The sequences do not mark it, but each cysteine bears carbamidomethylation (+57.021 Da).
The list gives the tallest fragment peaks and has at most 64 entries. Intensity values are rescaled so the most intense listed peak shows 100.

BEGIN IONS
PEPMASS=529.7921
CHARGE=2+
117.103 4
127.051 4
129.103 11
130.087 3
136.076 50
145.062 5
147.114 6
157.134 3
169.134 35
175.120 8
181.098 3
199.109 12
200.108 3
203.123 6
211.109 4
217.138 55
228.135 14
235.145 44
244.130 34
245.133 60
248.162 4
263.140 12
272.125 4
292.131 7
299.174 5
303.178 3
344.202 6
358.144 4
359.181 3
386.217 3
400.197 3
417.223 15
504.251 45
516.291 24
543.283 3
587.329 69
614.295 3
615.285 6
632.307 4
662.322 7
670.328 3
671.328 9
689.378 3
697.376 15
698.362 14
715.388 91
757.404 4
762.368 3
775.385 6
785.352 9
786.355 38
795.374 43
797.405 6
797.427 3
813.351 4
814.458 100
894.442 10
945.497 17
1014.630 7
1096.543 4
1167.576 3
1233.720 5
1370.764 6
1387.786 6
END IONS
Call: LMVQAVNQR (confidence 99%)
PTMs: none; Elemental formula: C44H79N15O13S; Monoisotopic mass: 1057.5702 Da; Precursor mass error: -0.6 ppm; Bond coverage: 8 of 8; Source protein: Palladin (PALLD, Q8WX93); Taxon: Homo sapiens; Precursor neutral mass: 1057.570 Da; Stretches of unproven order: none
Peak identities: 175.120 = y1; 217.138 = a2; 228.135 = internal VQ; 245.133 = b2; 299.174 = internal VQA; 303.178 = y2; 344.202 = b3; 400.197 = y3-NH3; 417.223 = y3; 516.291 = y4; 587.329 = y5; 698.362 = y6-NH3; 715.388 = y6; 797.427 = y7-NH3; 814.458 = y7; 945.497 = y8

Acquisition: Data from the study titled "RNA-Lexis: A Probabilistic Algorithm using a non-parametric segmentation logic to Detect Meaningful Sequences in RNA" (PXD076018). Sample origin: Homo sapiens. The digestion used trypsin. The experiment used Orbitrap Exploris 480 as its mass spectrometer. Fragment peaks have been charge-reduced to 1+ wherever their charge could be determined.